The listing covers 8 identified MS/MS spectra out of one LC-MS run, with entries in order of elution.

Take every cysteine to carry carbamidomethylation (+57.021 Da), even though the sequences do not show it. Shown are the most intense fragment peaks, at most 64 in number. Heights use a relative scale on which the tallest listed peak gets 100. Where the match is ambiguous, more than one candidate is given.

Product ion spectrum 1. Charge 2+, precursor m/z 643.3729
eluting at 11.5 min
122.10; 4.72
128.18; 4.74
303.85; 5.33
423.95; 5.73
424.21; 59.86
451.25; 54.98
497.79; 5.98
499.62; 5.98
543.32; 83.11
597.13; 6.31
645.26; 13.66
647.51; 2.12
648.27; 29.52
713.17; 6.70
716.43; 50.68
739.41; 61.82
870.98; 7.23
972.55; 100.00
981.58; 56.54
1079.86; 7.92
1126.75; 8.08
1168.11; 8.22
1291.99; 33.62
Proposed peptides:
1. SLIAGQKPSVSAK: 0.90
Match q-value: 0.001; From protein: Small-subunit processome Utp12 domain-containing protein (PDIGIT_LOCUS1513, A0A9W4U3S0); Residues: 45-57; Organism: Periconia digitata
What each peak is:
122.10; 4.72 "?"
128.18; 4.74 "?"
303.85; 5.33 "?"
423.95; 5.73 "?"
424.21; 59.86 "?"
451.25; 54.98 "?"
497.79; 5.98 "?"
499.62; 5.98 "?"
543.32; 83.11 "y11^2+"
597.13; 6.31 "?"
645.26; 13.66 "?"
647.51; 2.12 "?"
648.27; 29.52 "?"
713.17; 6.70 "?"
716.43; 50.68 "y7"
739.41; 61.82 "?"
870.98; 7.23 "?"
972.55; 100.00 "y10"
981.58; 56.54 "b10"
1079.86; 7.92 "?"
1126.75; 8.08 "?"
1168.11; 8.22 "?"
1291.99; 33.62 "?"

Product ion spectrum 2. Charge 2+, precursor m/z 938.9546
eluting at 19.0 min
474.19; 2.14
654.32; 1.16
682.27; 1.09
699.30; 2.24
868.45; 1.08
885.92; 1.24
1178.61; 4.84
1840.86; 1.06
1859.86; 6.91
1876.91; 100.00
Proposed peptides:
1. SQGNSPQPNVTIYNTTR: 0.90
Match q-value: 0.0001; From protein: Uncharacterized protein (PDIGIT_LOCUS988, A0A9W4U219); Residues: 57-73; Organism: Periconia digitata
What each peak is:
474.19; 2.14 "b5"
654.32; 1.16 "y5"
682.27; 1.09 "b7-NH3"
699.30; 2.24 "b7"
868.45; 1.08 "y7"
885.92; 1.24 "?"
1178.61; 4.84 "y10"
1840.86; 1.06 "?"
1859.86; 6.91 "?"
1876.91; 100.00 "precursor"

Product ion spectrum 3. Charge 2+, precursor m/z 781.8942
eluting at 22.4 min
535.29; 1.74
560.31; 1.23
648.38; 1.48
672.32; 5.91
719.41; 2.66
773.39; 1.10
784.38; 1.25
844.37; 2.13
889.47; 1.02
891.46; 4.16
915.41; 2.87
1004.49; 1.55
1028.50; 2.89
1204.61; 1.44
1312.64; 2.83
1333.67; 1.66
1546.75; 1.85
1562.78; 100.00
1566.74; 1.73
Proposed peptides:
1. HINAVLAGDPDIGDR: 0.90
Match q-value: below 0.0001; From protein: Fimbrin (PDIGIT_LOCUS8514, A0A9W4XKY7); Residues: 184-198; Organism: Periconia digitata
What each peak is:
535.29; 1.74 "b5"
560.31; 1.23 "?"
648.38; 1.48 "b6"
672.32; 5.91 "y6"
719.41; 2.66 "b7"
773.39; 1.10 "precursor-NH3^2+"
784.38; 1.25 "?"
844.37; 2.13 "y8"
889.47; 1.02 "?"
891.46; 4.16 "b9"
915.41; 2.87 "y9"
1004.49; 1.55 "?"
1028.50; 2.89 "y10"
1204.61; 1.44 "?"
1312.64; 2.83 "y13"
1333.67; 1.66 "?"
1546.75; 1.85 "?"
1562.78; 100.00 "precursor"
1566.74; 1.73 "?"
Probable second peptide in the scan: TQQSLDSIEQGVTR [z=2] - 560.31 is y5, 889.47 is y8, 1004.49 is y9, 1204.61 is y11

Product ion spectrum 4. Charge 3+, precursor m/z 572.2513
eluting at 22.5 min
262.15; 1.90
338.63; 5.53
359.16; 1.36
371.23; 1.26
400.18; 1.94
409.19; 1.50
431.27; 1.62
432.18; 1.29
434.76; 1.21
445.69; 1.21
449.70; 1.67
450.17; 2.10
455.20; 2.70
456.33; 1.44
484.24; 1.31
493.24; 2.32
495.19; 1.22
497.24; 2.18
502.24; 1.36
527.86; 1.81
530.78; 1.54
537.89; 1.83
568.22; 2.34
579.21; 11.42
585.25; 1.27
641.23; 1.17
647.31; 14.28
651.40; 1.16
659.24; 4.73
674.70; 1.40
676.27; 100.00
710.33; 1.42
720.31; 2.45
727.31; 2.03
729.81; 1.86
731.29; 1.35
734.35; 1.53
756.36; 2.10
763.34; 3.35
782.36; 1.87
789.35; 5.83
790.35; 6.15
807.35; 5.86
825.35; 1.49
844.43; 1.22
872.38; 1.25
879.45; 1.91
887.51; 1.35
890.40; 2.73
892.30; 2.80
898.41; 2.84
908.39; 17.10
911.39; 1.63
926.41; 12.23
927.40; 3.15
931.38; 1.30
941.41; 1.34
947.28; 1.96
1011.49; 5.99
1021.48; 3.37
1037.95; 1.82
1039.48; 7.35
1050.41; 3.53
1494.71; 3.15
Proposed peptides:
1. EKPFYCTLPECDR: 0.90
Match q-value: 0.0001; From protein: C2H2-type domain-containing protein (PDIGIT_LOCUS1007, A0A9W4U3A0); Residues: 160-172; Organism: Periconia digitata
What each peak is:
262.15; 1.90 "?"
338.63; 5.53 "y5^2+"
359.16; 1.36 "?"
371.23; 1.26 "?"
400.18; 1.94 "?"
409.19; 1.50 "?"
431.27; 1.62 "?"
432.18; 1.29 "?"
434.76; 1.21 "?"
445.69; 1.21 "?"
449.70; 1.67 "?"
450.17; 2.10 "y3"
455.20; 2.70 "b7-NH3^2+"
456.33; 1.44 "?"
484.24; 1.31 "b4-H2O"
493.24; 2.32 "?"
495.19; 1.22 "?"
497.24; 2.18 "?"
502.24; 1.36 "?"
527.86; 1.81 "?"
530.78; 1.54 "?"
537.89; 1.83 "?"
568.22; 2.34 "internal PFYC"
579.21; 11.42 "y4"
585.25; 1.27 "?"
641.23; 1.17 "?"
647.31; 14.28 "b5-H2O"
651.40; 1.16 "?"
659.24; 4.73 "y5-NH3"
674.70; 1.40 "?"
676.27; 100.00 "y5"
710.33; 1.42 "?"
720.31; 2.45 "y11-H2O^2+"
727.31; 2.03 "?"
729.81; 1.86 "?"
731.29; 1.35 "?"
734.35; 1.53 "?"
756.36; 2.10 "?"
763.34; 3.35 "?"
782.36; 1.87 "?"
789.35; 5.83 "y6"
790.35; 6.15 "?"
807.35; 5.86 "b6-H2O"
825.35; 1.49 "b6"
844.43; 1.22 "?"
872.38; 1.25 "y7-H2O"
879.45; 1.91 "?"
887.51; 1.35 "?"
890.40; 2.73 "y7"
892.30; 2.80 "?"
898.41; 2.84 "?"
908.39; 17.10 "b7-H2O"
911.39; 1.63 "?"
926.41; 12.23 "b7"
927.40; 3.15 "?"
931.38; 1.30 "?"
941.41; 1.34 "?"
947.28; 1.96 "?"
1011.49; 5.99 "a8"
1021.48; 3.37 "b8-H2O"
1037.95; 1.82 "?"
1039.48; 7.35 "b8"
1050.41; 3.53 "y8"
1494.71; 3.15 "?"

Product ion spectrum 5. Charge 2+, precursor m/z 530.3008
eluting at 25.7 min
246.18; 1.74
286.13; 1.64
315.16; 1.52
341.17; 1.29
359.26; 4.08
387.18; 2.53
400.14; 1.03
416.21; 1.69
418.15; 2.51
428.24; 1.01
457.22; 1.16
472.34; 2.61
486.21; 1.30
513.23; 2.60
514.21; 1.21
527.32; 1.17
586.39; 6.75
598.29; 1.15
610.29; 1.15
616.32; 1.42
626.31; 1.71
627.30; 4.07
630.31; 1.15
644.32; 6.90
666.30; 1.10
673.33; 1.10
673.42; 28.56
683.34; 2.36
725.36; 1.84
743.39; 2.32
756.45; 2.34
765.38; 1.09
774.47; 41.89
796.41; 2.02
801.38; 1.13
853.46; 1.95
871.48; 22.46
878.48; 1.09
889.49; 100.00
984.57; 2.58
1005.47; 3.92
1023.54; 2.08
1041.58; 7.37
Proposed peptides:
1. GLDTSNLIVK: 0.99
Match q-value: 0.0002; From protein: Large ribosomal subunit protein uL22 (PDIGIT_LOCUS9405, A0A9W4UIG9); Residues: 105-114; Organism: Periconia digitata
What each peak is:
246.18; 1.74 "y2"
286.13; 1.64 "?"
315.16; 1.52 "internal SNL"
341.17; 1.29 "?"
359.26; 4.08 "y3"
387.18; 2.53 "b4"
400.14; 1.03 "?"
416.21; 1.69 "internal TSNL"
418.15; 2.51 "internal DTSN"
428.24; 1.01 "internal SNLI"
457.22; 1.16 "?"
472.34; 2.61 "y4"
486.21; 1.30 "?"
513.23; 2.60 "?"
514.21; 1.21 "?"
527.32; 1.17 "?"
586.39; 6.75 "y5"
598.29; 1.15 "?"
610.29; 1.15 "?"
616.32; 1.42 "?"
626.31; 1.71 "?"
627.30; 4.07 "?"
630.31; 1.15 "?"
644.32; 6.90 "?"
666.30; 1.10 "?"
673.33; 1.10 "?"
673.42; 28.56 "y6"
683.34; 2.36 "b7-H2O"
725.36; 1.84 "?"
743.39; 2.32 "?"
756.45; 2.34 "y7-H2O"
765.38; 1.09 "?"
774.47; 41.89 "y7"
796.41; 2.02 "b8-H2O"
801.38; 1.13 "?"
853.46; 1.95 "?"
871.48; 22.46 "y8-H2O"
878.48; 1.09 "?"
889.49; 100.00 "y8"
984.57; 2.58 "y9-H2O"
1005.47; 3.92 "?"
1023.54; 2.08 "?"
1041.58; 7.37 "?"

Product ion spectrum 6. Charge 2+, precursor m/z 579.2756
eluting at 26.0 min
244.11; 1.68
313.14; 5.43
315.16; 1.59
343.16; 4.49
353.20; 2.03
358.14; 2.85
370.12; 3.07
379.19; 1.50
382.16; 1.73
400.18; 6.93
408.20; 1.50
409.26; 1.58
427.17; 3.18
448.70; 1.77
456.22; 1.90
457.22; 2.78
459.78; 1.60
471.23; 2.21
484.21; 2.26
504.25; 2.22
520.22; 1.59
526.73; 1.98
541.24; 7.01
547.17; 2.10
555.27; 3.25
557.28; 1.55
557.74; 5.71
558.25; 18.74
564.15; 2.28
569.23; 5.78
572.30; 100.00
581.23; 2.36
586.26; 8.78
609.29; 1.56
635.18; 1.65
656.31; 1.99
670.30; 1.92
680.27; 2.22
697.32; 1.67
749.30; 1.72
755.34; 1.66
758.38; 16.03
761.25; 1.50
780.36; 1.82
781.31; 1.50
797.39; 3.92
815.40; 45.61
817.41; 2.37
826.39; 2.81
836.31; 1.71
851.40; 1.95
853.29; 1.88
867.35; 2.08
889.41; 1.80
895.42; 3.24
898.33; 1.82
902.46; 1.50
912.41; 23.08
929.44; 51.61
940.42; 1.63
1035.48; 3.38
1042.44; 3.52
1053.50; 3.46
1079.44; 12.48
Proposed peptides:
1. DLNGWPDNVK: 0.90
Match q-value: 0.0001; From protein: NADH:flavin oxidoreductase/NADH oxidase N-terminal domain-containing protein (PDIGIT_LOCUS5106, A0A9W4XHQ8); Residues: 175-184; Organism: Periconia digitata
What each peak is:
244.11; 1.68 "internal GW"
313.14; 5.43 "?"
315.16; 1.59 "a3"
343.16; 4.49 "b3"
353.20; 2.03 "?"
358.14; 2.85 "?"
370.12; 3.07 "?"
379.19; 1.50 "?"
382.16; 1.73 "?"
400.18; 6.93 "b4"
408.20; 1.50 "y7^2+"
409.26; 1.58 "?"
427.17; 3.18 "?"
448.70; 1.77 "?"
456.22; 1.90 "y8-H2O^2+"
457.22; 2.78 "?"
459.78; 1.60 "?"
471.23; 2.21 "internal LNGW"
484.21; 2.26 "?"
504.25; 2.22 "?"
520.22; 1.59 "?"
526.73; 1.98 "?"
541.24; 7.01 "?"
547.17; 2.10 "?"
555.27; 3.25 "y5-NH3"
557.28; 1.55 "?"
557.74; 5.71 "?"
558.25; 18.74 "?"
564.15; 2.28 "?"
569.23; 5.78 "b5-NH3"
572.30; 100.00 "y5"
581.23; 2.36 "?"
586.26; 8.78 "b5"
609.29; 1.56 "?"
635.18; 1.65 "?"
656.31; 1.99 "?"
670.30; 1.92 "?"
680.27; 2.22 "?"
697.32; 1.67 "?"
749.30; 1.72 "?"
755.34; 1.66 "?"
758.38; 16.03 "y6"
761.25; 1.50 "?"
780.36; 1.82 "?"
781.31; 1.50 "b7-NH3"
797.39; 3.92 "y7-H2O"
815.40; 45.61 "y7"
817.41; 2.37 "?"
826.39; 2.81 "?"
836.31; 1.71 "?"
851.40; 1.95 "?"
853.29; 1.88 "?"
867.35; 2.08 "?"
889.41; 1.80 "?"
895.42; 3.24 "?"
898.33; 1.82 "?"
902.46; 1.50 "?"
912.41; 23.08 "y8-NH3"
929.44; 51.61 "y8"
940.42; 1.63 "?"
1035.48; 3.38 "?"
1042.44; 3.52 "?"
1053.50; 3.46 "?"
1079.44; 12.48 "?"

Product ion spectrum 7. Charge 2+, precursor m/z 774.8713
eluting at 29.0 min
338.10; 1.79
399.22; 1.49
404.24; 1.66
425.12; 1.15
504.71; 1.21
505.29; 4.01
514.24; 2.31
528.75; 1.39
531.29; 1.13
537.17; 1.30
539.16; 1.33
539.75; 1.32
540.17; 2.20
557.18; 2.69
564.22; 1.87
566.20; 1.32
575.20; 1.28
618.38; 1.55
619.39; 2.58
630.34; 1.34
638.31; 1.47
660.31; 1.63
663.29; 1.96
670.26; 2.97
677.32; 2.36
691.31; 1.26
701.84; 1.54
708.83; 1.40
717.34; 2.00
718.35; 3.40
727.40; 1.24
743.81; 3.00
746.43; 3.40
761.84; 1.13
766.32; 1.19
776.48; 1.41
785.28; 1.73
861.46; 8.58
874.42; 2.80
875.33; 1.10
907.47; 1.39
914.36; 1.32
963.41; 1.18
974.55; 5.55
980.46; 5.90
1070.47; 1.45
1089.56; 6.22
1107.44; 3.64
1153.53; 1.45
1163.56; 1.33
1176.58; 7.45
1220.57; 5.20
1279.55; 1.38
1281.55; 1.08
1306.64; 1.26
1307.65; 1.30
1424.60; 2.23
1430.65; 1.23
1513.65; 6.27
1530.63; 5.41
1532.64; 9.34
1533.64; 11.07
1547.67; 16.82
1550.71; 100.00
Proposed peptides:
1. ENESDIDQLTSGLK: 0.90
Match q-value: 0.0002; From protein: Histone deacetylase domain-containing protein (PDIGIT_LOCUS10629, A0A9W4UMS4); Residues: 977-990; Organism: Periconia digitata
What each peak is:
338.10; 1.79 "?"
399.22; 1.49 "?"
404.24; 1.66 "y4"
425.12; 1.15 "?"
504.71; 1.21 "?"
505.29; 4.01 "y5"
514.24; 2.31 "?"
528.75; 1.39 "?"
531.29; 1.13 "?"
537.17; 1.30 "?"
539.16; 1.33 "?"
539.75; 1.32 "?"
540.17; 2.20 "?"
557.18; 2.69 "b5-H2O"
564.22; 1.87 "?"
566.20; 1.32 "?"
575.20; 1.28 "b5"
618.38; 1.55 "y6"
619.39; 2.58 "?"
630.34; 1.34 "?"
638.31; 1.47 "?"
660.31; 1.63 "?"
663.29; 1.96 "?"
670.26; 2.97 "b6-H2O"
677.32; 2.36 "?"
691.31; 1.26 "?"
701.84; 1.54 "y13-NH3^2+"
708.83; 1.40 "?"
717.34; 2.00 "?"
718.35; 3.40 "?"
727.40; 1.24 "?"
743.81; 3.00 "?"
746.43; 3.40 "y7"
761.84; 1.13 "?"
766.32; 1.19 "?"
776.48; 1.41 "?"
785.28; 1.73 "b7-H2O"
861.46; 8.58 "y8"
874.42; 2.80 "?"
875.33; 1.10 "?"
907.47; 1.39 "?"
914.36; 1.32 "?"
963.41; 1.18 "?"
974.55; 5.55 "y9"
980.46; 5.90 "?"
1070.47; 1.45 "?"
1089.56; 6.22 "y10"
1107.44; 3.64 "?"
1153.53; 1.45 "?"
1163.56; 1.33 "?"
1176.58; 7.45 "y11"
1220.57; 5.20 "?"
1279.55; 1.38 "?"
1281.55; 1.08 "?"
1306.64; 1.26 "?"
1307.65; 1.30 "?"
1424.60; 2.23 "?"
1430.65; 1.23 "?"
1513.65; 6.27 "?"
1530.63; 5.41 "?"
1532.64; 9.34 "?"
1533.64; 11.07 "?"
1547.67; 16.82 "?"
1550.71; 100.00 "?"

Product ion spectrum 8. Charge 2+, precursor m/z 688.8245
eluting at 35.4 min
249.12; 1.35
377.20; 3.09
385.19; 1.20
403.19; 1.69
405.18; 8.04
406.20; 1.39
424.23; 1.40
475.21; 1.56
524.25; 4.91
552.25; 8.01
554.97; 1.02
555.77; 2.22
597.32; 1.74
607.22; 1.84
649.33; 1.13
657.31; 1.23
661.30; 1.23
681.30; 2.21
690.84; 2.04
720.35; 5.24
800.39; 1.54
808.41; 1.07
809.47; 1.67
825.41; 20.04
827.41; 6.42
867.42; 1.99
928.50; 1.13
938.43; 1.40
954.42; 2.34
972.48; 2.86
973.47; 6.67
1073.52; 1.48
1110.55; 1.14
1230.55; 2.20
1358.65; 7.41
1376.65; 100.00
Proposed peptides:
1. (-17.03)-QGVHFPAFSFEK: 0.90
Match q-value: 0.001; From protein: Mannan polymerase II complex ANP1 subunit (PDIGIT_LOCUS1932, A0A9W4U670); Residues: 350-361; Organism: Periconia digitata
What each peak is:
249.12; 1.35 "?"
377.20; 3.09 "?"
385.19; 1.20 "?"
403.19; 1.69 "?"
405.18; 8.04 "b4"
406.20; 1.39 "y3-NH3"
424.23; 1.40 "?"
475.21; 1.56 "?"
524.25; 4.91 "a5"
552.25; 8.01 "b5"
554.97; 1.02 "?"
555.77; 2.22 "?"
597.32; 1.74 "?"
607.22; 1.84 "?"
649.33; 1.13 "?"
657.31; 1.23 "y5"
661.30; 1.23 "?"
681.30; 2.21 "?"
690.84; 2.04 "?"
720.35; 5.24 "b7"
800.39; 1.54 "?"
808.41; 1.07 "?"
809.47; 1.67 "?"
825.41; 20.04 "y7"
827.41; 6.42 "?"
867.42; 1.99 "b8"
928.50; 1.13 "?"
938.43; 1.40 "?"
954.42; 2.34 "b9"
972.48; 2.86 "y8"
973.47; 6.67 "?"
1073.52; 1.48 "?"
1110.55; 1.14 "?"
1230.55; 2.20 "b11"
1358.65; 7.41 "?"
1376.65; 100.00 "precursor"

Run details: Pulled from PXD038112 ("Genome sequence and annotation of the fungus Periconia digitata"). Sample from Periconia digitata. Experimental condition: strain: Y3 (CNCM I-4278); material: mycelium. The proteins underwent trypsin digestion. Tandem mass spectra were obtained on timsTOF Pro.